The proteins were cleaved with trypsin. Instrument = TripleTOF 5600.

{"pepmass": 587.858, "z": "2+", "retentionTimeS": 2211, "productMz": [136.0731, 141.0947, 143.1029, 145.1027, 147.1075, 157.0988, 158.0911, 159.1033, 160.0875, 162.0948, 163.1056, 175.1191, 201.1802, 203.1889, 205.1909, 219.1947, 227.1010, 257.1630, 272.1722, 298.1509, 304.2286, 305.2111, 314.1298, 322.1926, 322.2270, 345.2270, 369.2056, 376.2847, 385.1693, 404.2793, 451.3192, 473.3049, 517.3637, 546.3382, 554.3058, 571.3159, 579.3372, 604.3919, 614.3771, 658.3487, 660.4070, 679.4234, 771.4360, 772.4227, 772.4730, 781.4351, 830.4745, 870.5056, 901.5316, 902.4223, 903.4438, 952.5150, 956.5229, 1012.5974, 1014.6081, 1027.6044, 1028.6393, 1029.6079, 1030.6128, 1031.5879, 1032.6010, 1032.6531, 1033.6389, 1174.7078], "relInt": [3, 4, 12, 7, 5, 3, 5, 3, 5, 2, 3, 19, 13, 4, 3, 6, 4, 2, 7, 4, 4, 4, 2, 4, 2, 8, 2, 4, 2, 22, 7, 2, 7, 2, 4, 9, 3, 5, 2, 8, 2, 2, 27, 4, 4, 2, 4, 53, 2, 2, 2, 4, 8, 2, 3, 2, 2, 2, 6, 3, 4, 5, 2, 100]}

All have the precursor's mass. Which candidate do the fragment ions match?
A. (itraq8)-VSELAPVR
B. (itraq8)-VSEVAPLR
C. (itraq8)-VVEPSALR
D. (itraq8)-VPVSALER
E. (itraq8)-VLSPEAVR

E, (itraq8)-VLSPEAVR.

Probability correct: 0.99
Identified fragments: 158.09 (y1-NH3); 175.12 (y1); 257.16 (y2-NH3); 305.21 (cleaved tag); 345.23 (y3); 376.28 (a1); 385.17 (internal SPEA); 404.28 (b1); 517.36 (b2); 571.32 (y5); 579.34 (prec-NH3++); 604.39 (b3); 658.35 (y6); 771.44 (y7); 901.53 (b6); 1174.71 (prec)